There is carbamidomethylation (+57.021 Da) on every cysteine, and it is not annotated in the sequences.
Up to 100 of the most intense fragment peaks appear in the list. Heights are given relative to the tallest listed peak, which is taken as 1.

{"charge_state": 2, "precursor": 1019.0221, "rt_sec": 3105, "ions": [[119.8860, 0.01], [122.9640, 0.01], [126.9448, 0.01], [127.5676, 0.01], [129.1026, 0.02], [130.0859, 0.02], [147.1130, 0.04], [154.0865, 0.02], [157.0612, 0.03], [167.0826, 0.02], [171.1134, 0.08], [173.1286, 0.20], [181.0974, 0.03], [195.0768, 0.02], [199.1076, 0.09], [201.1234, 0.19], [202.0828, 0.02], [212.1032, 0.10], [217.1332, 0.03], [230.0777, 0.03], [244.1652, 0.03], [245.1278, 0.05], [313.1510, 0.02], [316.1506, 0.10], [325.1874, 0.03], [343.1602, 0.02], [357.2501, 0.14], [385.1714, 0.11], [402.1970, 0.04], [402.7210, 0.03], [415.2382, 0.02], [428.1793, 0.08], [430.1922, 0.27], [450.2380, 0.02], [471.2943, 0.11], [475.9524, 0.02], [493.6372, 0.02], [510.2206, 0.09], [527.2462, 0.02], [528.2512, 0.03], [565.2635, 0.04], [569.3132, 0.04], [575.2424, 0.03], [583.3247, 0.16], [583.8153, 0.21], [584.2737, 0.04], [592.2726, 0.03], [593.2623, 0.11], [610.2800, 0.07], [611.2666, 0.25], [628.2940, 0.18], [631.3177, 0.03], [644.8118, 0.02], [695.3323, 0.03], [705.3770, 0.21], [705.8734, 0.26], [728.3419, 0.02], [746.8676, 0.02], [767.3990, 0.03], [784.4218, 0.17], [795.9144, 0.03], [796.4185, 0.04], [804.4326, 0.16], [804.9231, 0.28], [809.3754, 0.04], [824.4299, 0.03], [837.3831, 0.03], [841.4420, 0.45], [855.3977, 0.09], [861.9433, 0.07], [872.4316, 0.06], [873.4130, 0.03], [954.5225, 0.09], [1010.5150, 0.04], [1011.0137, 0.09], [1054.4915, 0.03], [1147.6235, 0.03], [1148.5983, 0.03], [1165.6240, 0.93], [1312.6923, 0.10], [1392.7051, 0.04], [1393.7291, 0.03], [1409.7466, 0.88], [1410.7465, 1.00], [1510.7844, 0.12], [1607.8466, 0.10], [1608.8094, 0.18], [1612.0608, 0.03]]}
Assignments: 129.1026 [y1-H2O], 130.0859 [y1-NH3], 147.1130 [y1], 171.1134 [internal LG], 173.1286 [a2], 181.0974 [internal PT-H2O], 199.1076 [internal PT], 201.1234 [b2], 202.0828 [internal DN-CO], 212.1032 [internal NP], 217.1332 [internal PF-CO], 230.0777 [internal DN], 245.1278 [internal PF], 313.1510 [internal NPT], 316.1506 [b3], 325.1874 [internal PNL], 343.1602 [internal LDN], 357.2501 [y3], 402.1970 [a4], 428.1793 [internal DNPT], 430.1922 [b4], 471.2943 [y4], 510.2206 [b5-NH3], 527.2462 [b5], 569.3132 [internal PFPNL], 610.2800 [b6-H2O], 611.2666 [b6-NH3], 628.2940 [b6], 705.3770 [y13²⁺], 705.8734 [y13²⁺ iso1], 767.3990 [y7-NH3], 784.4218 [y7], 795.9144 [y15-NH3²⁺], 796.4185 [y15-NH3²⁺ iso1], 804.4326 [y15²⁺], 841.4420 [y8], 855.3977 [b8-NH3], 954.5225 [y9], 1010.5150 [precursor-NH3²⁺], 1011.0137 [precursor-NH3²⁺ iso1], 1148.5983 [y11-NH3], 1165.6240 [y11], 1312.6923 [y12], 1409.7466 [y13], 1410.7465 [y13 iso1], 1510.7844 [y14], 1607.8466 [y15]
Peptide matches:
1. SLDNPTPFPNLGPSENPLK (0.99)
Chemical formula: C91H141N23O30
Monoisotopic mass: 2036.0215 Da
Error: +4.0 ppm
Intensity explained: 78%
Bonds covered: 13 of 18
Organism: Homo sapiens
Observed mass: 2036.030 Da
Order not shown by the fragments: S1-L2, P9-N10, P13-E15, P17-L18

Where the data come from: The sample comes from Homo sapiens. Method used for fragmentation: HCD.